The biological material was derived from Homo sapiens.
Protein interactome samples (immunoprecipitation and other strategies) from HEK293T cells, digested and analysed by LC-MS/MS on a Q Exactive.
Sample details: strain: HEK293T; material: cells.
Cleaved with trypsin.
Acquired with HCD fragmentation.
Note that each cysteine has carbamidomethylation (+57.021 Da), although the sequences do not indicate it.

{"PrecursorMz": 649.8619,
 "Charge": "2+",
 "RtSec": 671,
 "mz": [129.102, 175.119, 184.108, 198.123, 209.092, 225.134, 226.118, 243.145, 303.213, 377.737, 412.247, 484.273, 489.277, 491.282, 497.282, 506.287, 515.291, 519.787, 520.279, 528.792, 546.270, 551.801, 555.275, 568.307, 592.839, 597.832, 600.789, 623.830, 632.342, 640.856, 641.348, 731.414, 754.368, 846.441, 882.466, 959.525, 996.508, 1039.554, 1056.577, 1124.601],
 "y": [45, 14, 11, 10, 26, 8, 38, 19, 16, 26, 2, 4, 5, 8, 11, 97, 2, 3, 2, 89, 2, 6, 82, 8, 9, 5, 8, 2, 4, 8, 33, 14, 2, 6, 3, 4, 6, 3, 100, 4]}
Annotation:
- y1, 175.12
- b2-H2O, 225.13
- b2-NH3, 226.12
- b2, 243.15
- y2, 303.21
- y4, 489.28
- y9-H2O²⁺, 519.79
- y9-NH3²⁺, 520.28
- y9²⁺, 528.79
- b5, 568.31
- y10²⁺, 592.84
- parent-H2O²⁺, 640.86
- parent-NH3²⁺, 641.35
- y6, 731.41
- y7, 846.44
- y8, 959.53
- b9, 996.51
- y9-NH3, 1039.55
- y9, 1056.58
- b10, 1124.60
Peptide call: NKPLDNKGEKR - 0.99
Formula: C54H95N19O18
Calculated mass: 1297.7102 Da
Intensity explained: 52%
Bonds covered: 8 of 10
Organism: Homo sapiens
Observed mass: 1297.709 Da
Residues the ladder does not order: N6-K7, G8-E9